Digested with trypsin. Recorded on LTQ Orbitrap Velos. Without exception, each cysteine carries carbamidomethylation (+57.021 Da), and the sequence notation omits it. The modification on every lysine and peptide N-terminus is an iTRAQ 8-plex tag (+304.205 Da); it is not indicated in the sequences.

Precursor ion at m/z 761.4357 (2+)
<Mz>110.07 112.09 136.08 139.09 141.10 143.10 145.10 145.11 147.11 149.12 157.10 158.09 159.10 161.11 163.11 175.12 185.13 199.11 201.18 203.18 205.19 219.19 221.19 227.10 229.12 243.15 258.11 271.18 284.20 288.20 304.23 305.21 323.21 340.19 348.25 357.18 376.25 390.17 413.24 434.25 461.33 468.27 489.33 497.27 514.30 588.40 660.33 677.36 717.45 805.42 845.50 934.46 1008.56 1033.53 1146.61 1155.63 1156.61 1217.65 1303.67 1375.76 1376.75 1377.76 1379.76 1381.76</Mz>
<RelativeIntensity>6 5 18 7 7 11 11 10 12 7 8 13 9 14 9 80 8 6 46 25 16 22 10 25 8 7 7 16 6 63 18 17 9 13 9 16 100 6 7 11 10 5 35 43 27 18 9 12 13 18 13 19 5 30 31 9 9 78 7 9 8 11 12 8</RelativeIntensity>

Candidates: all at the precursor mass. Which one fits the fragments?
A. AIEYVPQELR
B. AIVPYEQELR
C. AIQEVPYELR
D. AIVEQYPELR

Best fit: D
b and y ions that find a matching peak: 6 for A, 8 for B, 8 for C and 14 for D.

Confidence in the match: high, 99%
Peak annotations: {"112.09": "Imm-R-NH3", "136.08": "Imm-Y", "158.09": "y1-NH3", "175.12": "y1", "199.11": "internal-PE-CO", "227.10": "internal-PE", "229.12": "internal-VE", "258.11": "internal-EQ", "271.18": "y2-NH3", "288.20": "y2", "340.19": "internal-PEL", "348.25": "a1", "357.18": "internal-VEQ", "376.25": "b1", "390.17": "internal-YPE", "461.33": "a2", "489.33": "b2", "497.27": "y4-NH3", "514.30": "y4", "588.40": "b3", "660.33": "y5-NH3", "677.36": "y5", "717.45": "b4", "805.42": "y6", "845.50": "b5", "934.46": "y7", "1008.56": "b6", "1033.53": "y8", "1146.61": "y9", "1217.65": "b8-NH3"}